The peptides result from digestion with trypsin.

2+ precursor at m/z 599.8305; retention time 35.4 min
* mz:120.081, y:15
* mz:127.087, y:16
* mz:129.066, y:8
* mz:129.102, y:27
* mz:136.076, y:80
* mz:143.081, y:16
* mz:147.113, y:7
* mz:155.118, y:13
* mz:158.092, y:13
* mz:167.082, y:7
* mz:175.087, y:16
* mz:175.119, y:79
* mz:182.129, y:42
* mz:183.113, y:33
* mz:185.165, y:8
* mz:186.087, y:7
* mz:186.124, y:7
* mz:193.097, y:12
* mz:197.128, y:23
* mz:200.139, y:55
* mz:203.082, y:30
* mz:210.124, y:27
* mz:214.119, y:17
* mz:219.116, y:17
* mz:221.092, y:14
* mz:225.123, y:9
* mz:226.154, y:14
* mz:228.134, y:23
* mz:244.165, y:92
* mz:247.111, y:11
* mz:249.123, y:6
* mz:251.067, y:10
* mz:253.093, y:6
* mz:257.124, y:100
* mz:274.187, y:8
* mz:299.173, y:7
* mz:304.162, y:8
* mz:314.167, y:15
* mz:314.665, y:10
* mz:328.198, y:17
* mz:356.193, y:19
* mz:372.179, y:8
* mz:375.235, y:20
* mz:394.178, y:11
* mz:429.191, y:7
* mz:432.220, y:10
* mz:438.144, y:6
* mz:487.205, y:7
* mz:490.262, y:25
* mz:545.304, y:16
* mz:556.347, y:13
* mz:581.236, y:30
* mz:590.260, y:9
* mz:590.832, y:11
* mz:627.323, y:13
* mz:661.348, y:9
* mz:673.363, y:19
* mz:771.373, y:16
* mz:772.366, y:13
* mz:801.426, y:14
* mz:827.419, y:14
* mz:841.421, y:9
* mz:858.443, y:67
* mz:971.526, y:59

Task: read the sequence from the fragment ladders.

The uncharged mass of the precursor at m/z 599.8305 (2+) is 1197.646 Da.

y series | from C-terminus | start H2O + H+ (19.018):
y1 175.119: +156.101 = R
y2 304.162: +129.043 = E
y3 432.220: +128.058 = Q
y4 545.304: +113.084 = L/I
y5 673.363: +128.059 = Q
y6 801.426: +128.063 = Q
y7 858.443: +57.017 = G
y8 971.526: +113.083 = L/I
What is left from the last y ion to MH+: 227.13 = perhaps A + R, or L/I + N, or Q + V (order unknown)

Together the steps give <gap 227.13>LGQQLQER, with each open stretch written as its mass. Leu and Ile weigh the same, so both are written L.

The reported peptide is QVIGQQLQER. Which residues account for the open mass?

The gap of 227.13 is QV, calculated 227.127.
The peptide's calculated mass is 1197.647 Da.

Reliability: very high
Peak assignments: 175.119 -> y1; 858.443 -> y7; 971.526 -> y8; 200.139 -> a2; 210.124 -> b2-H2O; 228.134 -> b2; 673.363 -> y5; 545.304 -> y4; 801.426 -> y6; 158.092 -> y1-NH3; 590.832 -> p-H2O^2+; 432.220 -> y3; 841.421 -> y7-NH3; 304.162 -> y2; 299.173 -> internal IGQ